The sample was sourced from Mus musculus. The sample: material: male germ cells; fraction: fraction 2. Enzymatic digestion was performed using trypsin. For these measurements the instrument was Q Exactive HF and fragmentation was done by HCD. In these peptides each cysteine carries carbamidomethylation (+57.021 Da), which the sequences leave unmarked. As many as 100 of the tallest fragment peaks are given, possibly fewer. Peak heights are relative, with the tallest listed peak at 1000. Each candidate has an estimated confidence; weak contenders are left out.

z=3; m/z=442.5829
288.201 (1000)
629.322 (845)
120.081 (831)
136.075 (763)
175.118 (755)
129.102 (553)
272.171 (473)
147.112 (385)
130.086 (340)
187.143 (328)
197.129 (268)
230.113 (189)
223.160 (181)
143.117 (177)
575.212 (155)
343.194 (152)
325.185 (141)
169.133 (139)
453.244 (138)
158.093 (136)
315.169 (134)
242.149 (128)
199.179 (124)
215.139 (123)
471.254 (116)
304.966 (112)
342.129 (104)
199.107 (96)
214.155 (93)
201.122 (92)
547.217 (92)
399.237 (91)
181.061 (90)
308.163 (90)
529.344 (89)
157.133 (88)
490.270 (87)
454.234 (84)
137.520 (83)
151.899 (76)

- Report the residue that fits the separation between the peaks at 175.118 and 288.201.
  The gap is 113.083, which matches leucine or isoleucine (L/I), residue mass 113.084.

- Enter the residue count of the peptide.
  Number of residues: 11.

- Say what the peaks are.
  175.118  y1
288.201  y2
629.322  y5
242.149  b2
343.194  b3
471.254  b4
158.093  y1-NH3
325.185  b3-H2O
453.244  b4-H2O
214.155  a2
342.129  internal PED

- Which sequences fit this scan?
  1) QITQLLPEDLR, 99%

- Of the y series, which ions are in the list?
  y1, y2 and y5.

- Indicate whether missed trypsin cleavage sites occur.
  No missed cleavages.